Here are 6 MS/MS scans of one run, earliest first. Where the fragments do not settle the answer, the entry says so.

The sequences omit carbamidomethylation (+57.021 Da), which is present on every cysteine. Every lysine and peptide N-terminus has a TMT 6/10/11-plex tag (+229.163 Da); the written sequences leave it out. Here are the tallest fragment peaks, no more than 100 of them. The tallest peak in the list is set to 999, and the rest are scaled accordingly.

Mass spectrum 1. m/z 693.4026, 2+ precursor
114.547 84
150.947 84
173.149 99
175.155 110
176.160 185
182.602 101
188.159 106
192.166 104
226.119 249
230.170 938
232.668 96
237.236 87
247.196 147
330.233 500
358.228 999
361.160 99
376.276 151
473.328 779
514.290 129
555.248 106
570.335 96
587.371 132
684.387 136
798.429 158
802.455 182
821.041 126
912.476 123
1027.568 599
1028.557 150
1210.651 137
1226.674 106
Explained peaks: 376.276 = y(1) | 473.328 = y(2) | 587.371 = y(3) | 802.455 = y(5) | 1027.568 = y(7) | 514.290 = y(7)++ | 358.228 = b(1) | 798.429 = b(5) | 912.476 = b(6) | 330.233 = a(1) | 684.387 = prec-NH3++ | 226.119 = int PQ | 555.248 = int PQSQN | 230.170 = tag ion
Proposed peptide: QPQSQNPK as its M+1 isotope
Match confidence: 0.98
Other contenders: -
Protein: Glycosylation-dependent cell adhesion molecule 1 (GLYCAM1, P80195)

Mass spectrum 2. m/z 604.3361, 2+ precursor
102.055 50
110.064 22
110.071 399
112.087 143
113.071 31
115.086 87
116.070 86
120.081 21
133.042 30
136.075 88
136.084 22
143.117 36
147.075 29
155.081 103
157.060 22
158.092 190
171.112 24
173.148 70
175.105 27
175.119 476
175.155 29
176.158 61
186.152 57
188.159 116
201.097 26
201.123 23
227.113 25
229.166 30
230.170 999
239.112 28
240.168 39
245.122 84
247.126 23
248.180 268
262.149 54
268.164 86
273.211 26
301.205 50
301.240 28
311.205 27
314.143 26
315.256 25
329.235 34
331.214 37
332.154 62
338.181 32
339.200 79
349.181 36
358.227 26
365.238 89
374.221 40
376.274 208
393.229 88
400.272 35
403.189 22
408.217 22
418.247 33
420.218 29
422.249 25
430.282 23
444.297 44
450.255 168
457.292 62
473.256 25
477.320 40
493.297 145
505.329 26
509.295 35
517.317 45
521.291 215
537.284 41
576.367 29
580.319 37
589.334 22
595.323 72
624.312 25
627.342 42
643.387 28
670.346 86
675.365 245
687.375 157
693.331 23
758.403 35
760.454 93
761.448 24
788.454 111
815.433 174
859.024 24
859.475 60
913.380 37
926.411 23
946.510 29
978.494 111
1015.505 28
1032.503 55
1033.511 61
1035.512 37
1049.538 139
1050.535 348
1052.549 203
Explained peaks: 175.119 = y(1) | 262.149 = y(2) | 349.181 = y(3) | 420.218 = y(4) | 687.375 = y(7) | 758.403 = y(8) | 815.433 = y(9) | 408.217 = y(9)++ | 393.229 = b(1) | 450.255 = b(2) | 521.291 = b(3) | 675.365 = b(5) | 788.454 = b(6) | 859.475 = b(7) | 946.510 = b(8) | 158.092 = y(1)-NH3 | 245.122 = y(2)-NH3 | 332.154 = y(3)-NH3 | 403.189 = y(4)-NH3 | 670.346 = y(7)-NH3 | 365.238 = a(1) | 493.297 = a(3) | 760.454 = a(6) | 595.323 = prec-H2O++ | 268.164 = int PGL | 339.200 = int APGL | 112.087 = immonium R-NH3 | 136.075 = immonium Y | 230.170 = tag ion
Proposed peptide: YGAPGLASSR
Match confidence: 0.99
Other contenders: -
Protein: Pregnancy zone protein (LOC506828, F1MJK3)

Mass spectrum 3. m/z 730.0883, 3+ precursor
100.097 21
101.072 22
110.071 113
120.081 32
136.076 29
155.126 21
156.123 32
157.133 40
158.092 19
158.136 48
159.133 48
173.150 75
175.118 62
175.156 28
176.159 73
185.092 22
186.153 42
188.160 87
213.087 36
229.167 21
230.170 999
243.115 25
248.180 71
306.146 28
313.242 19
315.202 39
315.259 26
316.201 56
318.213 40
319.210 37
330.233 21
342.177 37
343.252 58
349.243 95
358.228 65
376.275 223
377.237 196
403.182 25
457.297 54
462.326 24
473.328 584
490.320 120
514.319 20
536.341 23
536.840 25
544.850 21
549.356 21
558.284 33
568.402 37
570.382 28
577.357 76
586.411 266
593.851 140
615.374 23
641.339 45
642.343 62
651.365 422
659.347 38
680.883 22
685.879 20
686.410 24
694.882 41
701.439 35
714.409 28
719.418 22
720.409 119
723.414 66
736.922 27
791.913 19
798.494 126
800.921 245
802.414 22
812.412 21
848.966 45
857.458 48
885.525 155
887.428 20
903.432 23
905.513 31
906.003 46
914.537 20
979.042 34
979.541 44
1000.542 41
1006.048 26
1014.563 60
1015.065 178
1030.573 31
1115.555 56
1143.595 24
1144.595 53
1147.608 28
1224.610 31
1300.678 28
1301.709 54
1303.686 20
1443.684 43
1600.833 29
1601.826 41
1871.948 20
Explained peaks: 376.275 = y(1) | 473.328 = y(2) | 586.411 = y(3) | 701.439 = y(4) | 1600.833 = y(13) | 800.921 = y(13)++ | 1601.826 = b(11) | 568.402 = y(3)-H2O | 642.343 = y(10)-H2O++ | 791.913 = y(13)-H2O++ | 848.966 = b(12)-H2O++ | 230.170 = tag ion
Proposed peptide: KLGEEAGDDIDIPK as its M+1 isotope
Match confidence: 0.50
Other contenders: -

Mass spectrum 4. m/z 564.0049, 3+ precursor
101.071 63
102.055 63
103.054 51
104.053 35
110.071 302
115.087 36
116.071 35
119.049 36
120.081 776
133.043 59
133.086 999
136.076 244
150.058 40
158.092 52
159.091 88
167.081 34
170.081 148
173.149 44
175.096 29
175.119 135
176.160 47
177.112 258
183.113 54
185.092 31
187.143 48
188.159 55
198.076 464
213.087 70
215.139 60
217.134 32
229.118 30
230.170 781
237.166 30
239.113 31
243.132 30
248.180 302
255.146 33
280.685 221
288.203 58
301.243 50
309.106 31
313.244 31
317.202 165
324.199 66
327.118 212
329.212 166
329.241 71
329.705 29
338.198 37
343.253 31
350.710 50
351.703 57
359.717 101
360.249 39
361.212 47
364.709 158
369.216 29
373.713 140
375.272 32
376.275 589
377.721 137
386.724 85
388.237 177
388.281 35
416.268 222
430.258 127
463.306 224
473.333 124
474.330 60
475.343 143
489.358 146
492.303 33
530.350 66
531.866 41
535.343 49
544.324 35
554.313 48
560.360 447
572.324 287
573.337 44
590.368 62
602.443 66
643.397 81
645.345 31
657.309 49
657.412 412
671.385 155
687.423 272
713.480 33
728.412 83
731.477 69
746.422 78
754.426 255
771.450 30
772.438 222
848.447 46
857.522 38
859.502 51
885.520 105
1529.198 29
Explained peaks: 376.275 = y(1) | 475.343 = y(2) | 573.337 = y(7)++ | 317.202 = b(1) | 544.324 = b(3) | 657.412 = b(4) | 102.055 = immonium E | 159.091 = immonium W | 230.170 = tag ion
Proposed peptide: SLNLLWEEVK as its M+1 isotope
Match confidence: 0.40
Other contenders: -

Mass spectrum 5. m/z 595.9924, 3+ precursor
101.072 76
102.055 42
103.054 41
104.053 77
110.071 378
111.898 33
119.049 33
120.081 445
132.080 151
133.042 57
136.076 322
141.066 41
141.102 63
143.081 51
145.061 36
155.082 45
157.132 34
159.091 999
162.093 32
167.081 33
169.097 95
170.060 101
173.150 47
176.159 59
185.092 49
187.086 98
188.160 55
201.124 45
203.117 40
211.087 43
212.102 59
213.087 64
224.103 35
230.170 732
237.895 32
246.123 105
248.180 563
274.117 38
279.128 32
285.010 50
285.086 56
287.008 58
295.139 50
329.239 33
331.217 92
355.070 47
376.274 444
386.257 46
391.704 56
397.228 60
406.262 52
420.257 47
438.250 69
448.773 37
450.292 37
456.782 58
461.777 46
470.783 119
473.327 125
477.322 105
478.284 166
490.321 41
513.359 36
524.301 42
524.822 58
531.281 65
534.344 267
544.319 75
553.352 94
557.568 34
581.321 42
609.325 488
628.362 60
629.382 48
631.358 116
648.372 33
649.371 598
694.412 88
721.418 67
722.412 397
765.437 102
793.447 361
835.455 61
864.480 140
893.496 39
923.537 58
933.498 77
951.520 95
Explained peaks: 376.274 = y(1) | 477.322 = y(2) | 534.344 = y(3) | 649.371 = y(4) | 835.455 = y(5) | 331.217 = b(1) | 478.284 = b(2) | 609.325 = b(3) | 722.412 = b(4) | 793.447 = b(5) | 864.480 = b(6) | 951.520 = b(7) | 631.358 = y(4)-H2O | 933.498 = b(7)-H2O | 450.292 = a(2) | 694.412 = a(4) | 143.081 = int AA | 246.123 = int SW-CO | 274.117 = int SW | 104.053 = immonium M | 120.081 = immonium F | 159.091 = immonium W | 230.170 = tag ion
Proposed peptide: TFMLAASWN[Deamidated]GTK
Match confidence: 0.90
Other contenders: -

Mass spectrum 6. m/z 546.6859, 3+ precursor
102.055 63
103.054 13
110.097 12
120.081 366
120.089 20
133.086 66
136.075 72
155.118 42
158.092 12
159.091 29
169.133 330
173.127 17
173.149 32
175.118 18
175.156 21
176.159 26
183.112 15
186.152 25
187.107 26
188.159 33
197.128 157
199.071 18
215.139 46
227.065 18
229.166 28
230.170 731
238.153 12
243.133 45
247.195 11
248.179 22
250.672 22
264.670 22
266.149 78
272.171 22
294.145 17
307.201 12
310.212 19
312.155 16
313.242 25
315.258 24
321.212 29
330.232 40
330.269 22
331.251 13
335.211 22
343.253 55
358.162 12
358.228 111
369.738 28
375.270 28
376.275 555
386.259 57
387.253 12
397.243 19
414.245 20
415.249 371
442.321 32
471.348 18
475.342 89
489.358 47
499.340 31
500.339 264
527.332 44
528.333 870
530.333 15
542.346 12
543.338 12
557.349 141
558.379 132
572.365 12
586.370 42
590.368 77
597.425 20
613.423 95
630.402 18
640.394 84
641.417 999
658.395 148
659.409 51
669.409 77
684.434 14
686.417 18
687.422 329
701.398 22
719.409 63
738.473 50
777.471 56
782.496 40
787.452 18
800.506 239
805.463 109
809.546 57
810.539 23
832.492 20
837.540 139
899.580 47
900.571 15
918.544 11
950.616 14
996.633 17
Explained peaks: nothing assigned
Proposed peptide: unassigned

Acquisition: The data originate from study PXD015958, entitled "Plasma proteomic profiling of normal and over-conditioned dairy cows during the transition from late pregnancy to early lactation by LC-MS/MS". Sample origin: Bos taurus. Sample details: strain: Holstein; material: blood plasma. Protein digestion was performed with trypsin. Instrument used: Q Exactive Plus.